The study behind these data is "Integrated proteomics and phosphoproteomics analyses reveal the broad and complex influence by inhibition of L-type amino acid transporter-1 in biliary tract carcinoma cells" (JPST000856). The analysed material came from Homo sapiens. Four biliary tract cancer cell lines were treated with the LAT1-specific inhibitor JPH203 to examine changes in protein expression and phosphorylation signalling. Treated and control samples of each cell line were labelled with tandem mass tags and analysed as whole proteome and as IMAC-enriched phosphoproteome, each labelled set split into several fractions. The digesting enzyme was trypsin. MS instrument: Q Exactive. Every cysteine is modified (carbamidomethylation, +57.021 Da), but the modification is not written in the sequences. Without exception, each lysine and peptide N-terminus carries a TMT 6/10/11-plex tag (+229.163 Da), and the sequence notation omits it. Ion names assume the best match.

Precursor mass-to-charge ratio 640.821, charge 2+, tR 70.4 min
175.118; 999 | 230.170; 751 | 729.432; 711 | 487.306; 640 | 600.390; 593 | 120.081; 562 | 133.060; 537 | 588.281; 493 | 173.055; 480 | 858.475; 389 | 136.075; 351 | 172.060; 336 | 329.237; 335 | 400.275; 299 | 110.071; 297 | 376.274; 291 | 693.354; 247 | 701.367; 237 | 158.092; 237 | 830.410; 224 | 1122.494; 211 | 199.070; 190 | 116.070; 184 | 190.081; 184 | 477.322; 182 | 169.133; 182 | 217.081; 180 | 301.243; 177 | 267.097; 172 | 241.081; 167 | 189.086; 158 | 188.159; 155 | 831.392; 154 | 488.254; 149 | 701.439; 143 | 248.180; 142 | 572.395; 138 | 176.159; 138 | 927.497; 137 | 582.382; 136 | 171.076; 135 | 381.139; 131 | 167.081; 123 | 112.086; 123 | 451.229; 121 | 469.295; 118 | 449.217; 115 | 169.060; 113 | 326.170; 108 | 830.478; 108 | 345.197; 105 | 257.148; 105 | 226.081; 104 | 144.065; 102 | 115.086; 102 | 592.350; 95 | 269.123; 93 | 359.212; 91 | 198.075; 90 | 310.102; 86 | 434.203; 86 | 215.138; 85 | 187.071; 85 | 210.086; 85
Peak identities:
ion	m/z
y1	175.12
y3	451.23
y5	693.35
b1	345.20
b3	588.28
b4	701.37
b5	830.41
y1-NH3	158.09
y3-NH3	434.20
Imm-R-NH3	112.09
Imm-F	120.08
cleaved tag	230.17
Top hit: N[Deamidated]QDLEFER
Posterior probability: 95%
Mods: deamidation on N1
Molecular formula: C52[13C]4H86N13[15N]O20
Theoretical neutral mass: 1279.6247 Da
Matched intensity: 28%
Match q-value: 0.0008
Taxon: Homo sapiens
Neutral mass: 1279.627 Da
Stretches of unproven order: Q2-D3, F6-E7